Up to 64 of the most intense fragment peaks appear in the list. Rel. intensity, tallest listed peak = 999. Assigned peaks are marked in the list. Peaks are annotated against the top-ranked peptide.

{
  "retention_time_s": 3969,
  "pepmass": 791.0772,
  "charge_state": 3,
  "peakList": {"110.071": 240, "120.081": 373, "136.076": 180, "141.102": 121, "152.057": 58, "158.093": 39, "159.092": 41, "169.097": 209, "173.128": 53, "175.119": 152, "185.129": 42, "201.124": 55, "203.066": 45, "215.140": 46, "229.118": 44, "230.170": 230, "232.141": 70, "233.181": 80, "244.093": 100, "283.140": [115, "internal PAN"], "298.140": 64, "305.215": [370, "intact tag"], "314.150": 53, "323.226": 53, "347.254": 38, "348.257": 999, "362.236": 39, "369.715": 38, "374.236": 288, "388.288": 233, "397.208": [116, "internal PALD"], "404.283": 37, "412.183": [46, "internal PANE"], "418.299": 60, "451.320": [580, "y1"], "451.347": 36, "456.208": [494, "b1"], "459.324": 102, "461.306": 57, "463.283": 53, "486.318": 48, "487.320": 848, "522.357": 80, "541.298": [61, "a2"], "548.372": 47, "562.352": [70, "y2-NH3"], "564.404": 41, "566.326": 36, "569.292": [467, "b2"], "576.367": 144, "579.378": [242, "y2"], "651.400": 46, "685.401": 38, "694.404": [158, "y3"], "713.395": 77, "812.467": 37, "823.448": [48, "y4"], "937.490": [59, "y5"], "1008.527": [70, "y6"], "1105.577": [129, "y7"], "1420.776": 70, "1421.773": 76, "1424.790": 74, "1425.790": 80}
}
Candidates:
1) [TMTpro]-C[Trioxidation]IPALDSLTPANEDQK[TMTpro] (90%)
Modified residues: a TMTpro tag on the N-terminus, trioxidation on C1 and a TMTpro tag on K16
Molecular formula: C88[13C]14H169N21[15N]4O36S
Calculated monoisotopic mass: 2370.2234 Da
Matched intensity: 33%
Backbone bonds with an ion: 9 of 15
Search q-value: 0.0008
Protein match: 60 kDa heat shock protein, mitochondrial (HSPD1, P10809)
Position in protein: 447-462
Precursor neutral mass: 2370.210 Da
Residues whose order the peaks leave open: P3-T9

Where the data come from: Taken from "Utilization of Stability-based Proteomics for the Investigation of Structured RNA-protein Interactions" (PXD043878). The biological source of the sample is Homo sapiens. The enzyme used for digestion was trypsin. Spectra were recorded on Orbitrap Exploris 480 using HCD fragmentation.